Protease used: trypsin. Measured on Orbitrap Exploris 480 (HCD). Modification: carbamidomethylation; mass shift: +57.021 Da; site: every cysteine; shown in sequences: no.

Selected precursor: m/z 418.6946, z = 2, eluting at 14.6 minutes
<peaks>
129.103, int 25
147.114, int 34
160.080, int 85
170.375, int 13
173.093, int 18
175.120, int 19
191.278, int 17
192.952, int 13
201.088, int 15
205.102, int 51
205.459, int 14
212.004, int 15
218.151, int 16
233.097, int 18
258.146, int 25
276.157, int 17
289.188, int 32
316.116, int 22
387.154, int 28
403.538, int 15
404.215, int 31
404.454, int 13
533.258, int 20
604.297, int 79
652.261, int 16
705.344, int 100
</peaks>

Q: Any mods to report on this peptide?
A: Negative.

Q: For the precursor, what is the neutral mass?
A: 835.375 Da, from (m/z − 1.00728) × 2.

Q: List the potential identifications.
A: MTAEDAAK
How sure: 99%

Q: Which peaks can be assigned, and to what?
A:
129.103,y1-H2O
147.114,y1
173.093,int TA
201.088,int AE
205.102,a2
218.151,y2
233.097,b2
289.188,y3
316.116,int AED
387.154,int AEDA
404.215,y4
533.258,y5
604.297,y6
705.344,y7

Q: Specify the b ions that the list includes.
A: b2.